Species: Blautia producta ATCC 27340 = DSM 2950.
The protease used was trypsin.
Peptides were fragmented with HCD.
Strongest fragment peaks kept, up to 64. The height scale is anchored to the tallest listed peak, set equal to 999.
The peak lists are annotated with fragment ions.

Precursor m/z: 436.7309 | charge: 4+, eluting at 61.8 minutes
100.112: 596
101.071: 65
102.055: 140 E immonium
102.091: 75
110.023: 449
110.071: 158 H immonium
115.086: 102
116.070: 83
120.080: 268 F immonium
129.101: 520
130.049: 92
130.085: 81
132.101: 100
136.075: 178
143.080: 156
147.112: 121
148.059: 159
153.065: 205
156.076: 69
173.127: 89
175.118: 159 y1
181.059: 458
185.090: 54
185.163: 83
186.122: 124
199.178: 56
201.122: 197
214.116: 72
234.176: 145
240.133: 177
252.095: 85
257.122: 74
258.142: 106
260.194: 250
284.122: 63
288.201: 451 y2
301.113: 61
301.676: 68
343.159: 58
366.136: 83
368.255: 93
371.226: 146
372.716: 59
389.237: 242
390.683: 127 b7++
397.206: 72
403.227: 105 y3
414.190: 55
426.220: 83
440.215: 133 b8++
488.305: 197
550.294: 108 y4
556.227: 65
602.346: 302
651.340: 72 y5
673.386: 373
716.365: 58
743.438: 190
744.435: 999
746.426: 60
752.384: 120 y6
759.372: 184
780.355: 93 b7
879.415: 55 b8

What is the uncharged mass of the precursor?
The calculation (m/z − 1.00728) × 4 returns 1742.894 Da.

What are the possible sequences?
KDHVGNEVITTFDIR
Chance of being right: 0.99

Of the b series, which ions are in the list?
b7 and b8.

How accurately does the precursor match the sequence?
-0.4 ppm, based on a calculated m/z of 436.7311.

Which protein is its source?
S-ribosylhomocysteine lyase (luxS, A0ABX6JGU2), residues 23 to 37.